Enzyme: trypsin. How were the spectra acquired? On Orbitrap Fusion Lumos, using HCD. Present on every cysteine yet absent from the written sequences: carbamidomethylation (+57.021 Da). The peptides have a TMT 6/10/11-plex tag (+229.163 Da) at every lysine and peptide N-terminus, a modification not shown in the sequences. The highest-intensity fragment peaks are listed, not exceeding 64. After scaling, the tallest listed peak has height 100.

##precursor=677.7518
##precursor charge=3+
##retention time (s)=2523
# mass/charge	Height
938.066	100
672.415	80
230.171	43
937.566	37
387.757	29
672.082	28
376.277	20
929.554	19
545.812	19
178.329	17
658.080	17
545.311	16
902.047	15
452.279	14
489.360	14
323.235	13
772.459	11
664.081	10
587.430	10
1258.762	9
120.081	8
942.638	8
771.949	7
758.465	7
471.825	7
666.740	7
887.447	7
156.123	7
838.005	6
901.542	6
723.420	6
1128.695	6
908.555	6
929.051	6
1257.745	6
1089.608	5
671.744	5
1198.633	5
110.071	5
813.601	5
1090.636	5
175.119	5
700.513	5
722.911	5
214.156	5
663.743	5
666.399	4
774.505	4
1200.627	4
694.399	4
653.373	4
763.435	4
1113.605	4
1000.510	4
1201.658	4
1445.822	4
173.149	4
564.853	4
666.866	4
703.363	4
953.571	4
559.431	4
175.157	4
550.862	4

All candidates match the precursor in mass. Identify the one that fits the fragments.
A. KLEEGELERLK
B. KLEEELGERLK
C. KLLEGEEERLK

C, sequence KLLEGEEERLK.

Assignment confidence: 0.99
Peak assignments: 376.277 is y1, 489.360 is y2, 323.235 is y3^2, 774.505 is y4, 387.757 is y4^2, 452.279 is y5^2, 1089.608 is y7, 545.311 is y7^2, 722.911 is y10^2, 587.430 is b1, 700.513 is b2, 813.601 is b3, 942.638 is b4, 471.825 is b4^2, 1128.695 is b6, 564.853 is b6^2, 1257.745 is b7, 771.949 is b9^2, 1200.627 is y8-18, 763.435 is b9-17^2, 559.431 is a1, 671.744 is parent-18^3, 672.082 is parent-17^3, 230.171 is cleaved tag, 545.812 is y7^2+i